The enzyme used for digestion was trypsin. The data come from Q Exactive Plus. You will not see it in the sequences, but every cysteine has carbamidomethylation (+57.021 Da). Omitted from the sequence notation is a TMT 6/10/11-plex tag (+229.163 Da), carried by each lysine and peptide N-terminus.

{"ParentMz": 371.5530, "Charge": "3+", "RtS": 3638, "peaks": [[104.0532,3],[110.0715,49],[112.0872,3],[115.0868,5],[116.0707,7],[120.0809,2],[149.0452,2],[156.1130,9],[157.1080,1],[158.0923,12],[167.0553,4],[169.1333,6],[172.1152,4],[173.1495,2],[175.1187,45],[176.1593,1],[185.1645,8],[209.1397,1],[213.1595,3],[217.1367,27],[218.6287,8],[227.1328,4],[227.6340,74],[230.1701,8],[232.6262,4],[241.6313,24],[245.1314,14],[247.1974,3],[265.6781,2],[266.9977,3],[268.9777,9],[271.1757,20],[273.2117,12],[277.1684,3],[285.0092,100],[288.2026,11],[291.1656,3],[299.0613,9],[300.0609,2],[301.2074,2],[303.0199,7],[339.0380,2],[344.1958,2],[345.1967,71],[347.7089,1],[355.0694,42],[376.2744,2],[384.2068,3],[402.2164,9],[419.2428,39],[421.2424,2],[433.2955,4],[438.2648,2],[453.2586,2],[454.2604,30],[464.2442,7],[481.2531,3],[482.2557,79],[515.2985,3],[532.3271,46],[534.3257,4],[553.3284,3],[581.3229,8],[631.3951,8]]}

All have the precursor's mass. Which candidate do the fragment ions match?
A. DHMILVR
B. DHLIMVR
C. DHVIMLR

Answer: C, DHVIMLR.

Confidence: 99%
Peaks accounted for: 104.0532 is Imm-M, 110.0715 is Imm-H, 112.0872 is Imm-R-NH3, 157.1080 is y1-H2O, 158.0923 is y1-NH3, 175.1187 is y1, 185.1645 is int. VI-CO, 213.1595 is int. VI, 217.1367 is int. IM-CO, 230.1701 is intact tag, 232.6262 is b2-H2O++, 241.6313 is b2++, 245.1314 is int. IM, 271.1757 is y2-NH3, 288.2026 is y2, 291.1656 is b3++, 345.1967 is b1, 347.7089 is b4++, 402.2164 is y3-NH3, 419.2428 is y3, 454.2604 is a2, 464.2442 is b2-H2O, 482.2557 is b2, 515.2985 is y4-NH3, 532.3271 is y4, 553.3284 is a3, 581.3229 is b3, 631.3951 is y5